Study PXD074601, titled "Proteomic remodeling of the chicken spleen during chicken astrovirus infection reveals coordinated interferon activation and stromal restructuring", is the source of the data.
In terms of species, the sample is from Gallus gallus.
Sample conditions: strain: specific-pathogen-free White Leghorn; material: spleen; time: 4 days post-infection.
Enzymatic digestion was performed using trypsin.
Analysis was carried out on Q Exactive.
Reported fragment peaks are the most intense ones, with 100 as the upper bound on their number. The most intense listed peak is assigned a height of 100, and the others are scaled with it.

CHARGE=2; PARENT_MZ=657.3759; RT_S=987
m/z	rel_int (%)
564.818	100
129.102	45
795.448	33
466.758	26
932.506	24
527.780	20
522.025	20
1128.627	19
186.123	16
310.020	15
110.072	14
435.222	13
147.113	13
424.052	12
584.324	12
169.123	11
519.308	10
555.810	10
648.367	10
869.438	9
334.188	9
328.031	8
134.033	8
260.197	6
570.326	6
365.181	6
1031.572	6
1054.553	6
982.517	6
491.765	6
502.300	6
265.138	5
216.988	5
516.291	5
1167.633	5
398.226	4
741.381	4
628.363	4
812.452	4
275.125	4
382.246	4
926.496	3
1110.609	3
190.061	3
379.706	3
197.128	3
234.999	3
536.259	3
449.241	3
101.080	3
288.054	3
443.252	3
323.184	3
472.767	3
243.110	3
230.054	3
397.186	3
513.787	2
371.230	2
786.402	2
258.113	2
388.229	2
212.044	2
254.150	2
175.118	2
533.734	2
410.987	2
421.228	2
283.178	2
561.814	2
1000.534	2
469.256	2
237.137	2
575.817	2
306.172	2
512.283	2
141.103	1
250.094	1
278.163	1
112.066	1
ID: GKPVHHGVNQLK
Certainty: near certain, 99%
PTMs: none
Molecular formula: C58H96N20O15
Calculated monoisotopic mass: 1312.7364 Da
Error: +0.6 ppm
Explained intensity: 65%
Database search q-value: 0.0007
Specificity: one end was not made by the enzyme
Order not shown by the fragments: G1-K2, H6-V8
Peak identities:
110.07	imm(H)
129.10	y1-H2O
147.11	y1
186.12	b2
197.13	internal PV
237.14	internal VH
243.11	internal NQ
260.20	y2
275.13	internal HH
283.18	b3
334.19	internal PVH
371.23	y3-NH3
382.25	b4
398.23	y7^2+
466.76	y8^2+
502.30	y4
516.29	y9^2+
519.31	b5
527.78	b10^2+
564.82	y10^2+
584.32	b11^2+
648.37	p-H2O^2+
795.45	y7
812.45	b8
926.50	b9
932.51	y8
1031.57	y9
1054.55	b10
1128.63	y10
1167.63	b11